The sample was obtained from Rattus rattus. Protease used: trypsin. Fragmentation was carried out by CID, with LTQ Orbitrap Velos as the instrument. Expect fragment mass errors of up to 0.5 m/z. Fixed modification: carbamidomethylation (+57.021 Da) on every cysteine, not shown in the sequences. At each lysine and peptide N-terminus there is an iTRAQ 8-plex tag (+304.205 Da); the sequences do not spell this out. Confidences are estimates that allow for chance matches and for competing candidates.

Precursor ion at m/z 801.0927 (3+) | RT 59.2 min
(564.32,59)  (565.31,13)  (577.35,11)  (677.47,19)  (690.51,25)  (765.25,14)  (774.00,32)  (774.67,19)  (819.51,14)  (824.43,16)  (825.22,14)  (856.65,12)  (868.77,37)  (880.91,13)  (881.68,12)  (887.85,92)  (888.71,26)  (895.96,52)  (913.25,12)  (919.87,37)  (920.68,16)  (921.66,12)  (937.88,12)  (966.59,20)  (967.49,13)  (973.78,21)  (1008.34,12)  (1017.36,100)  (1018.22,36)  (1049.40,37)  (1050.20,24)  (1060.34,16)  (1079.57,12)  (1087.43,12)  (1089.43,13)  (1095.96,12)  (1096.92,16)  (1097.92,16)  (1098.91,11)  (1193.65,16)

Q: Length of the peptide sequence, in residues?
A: It has 18 residues.

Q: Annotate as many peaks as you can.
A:
- b3, 564.32
- b3+i, 565.31
- y5, 577.35
- b4, 677.47
- y6, 690.51
- y7, 819.51
- b12^2, 856.65
- b13^2, 913.25
- y15^2, 919.87
- y8, 966.59
- y8+i, 967.49
- y9, 1079.57
- y10, 1193.65

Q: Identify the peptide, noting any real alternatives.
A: SGDLLM(ox)RDNLFEIITTSR
Probability: 0.99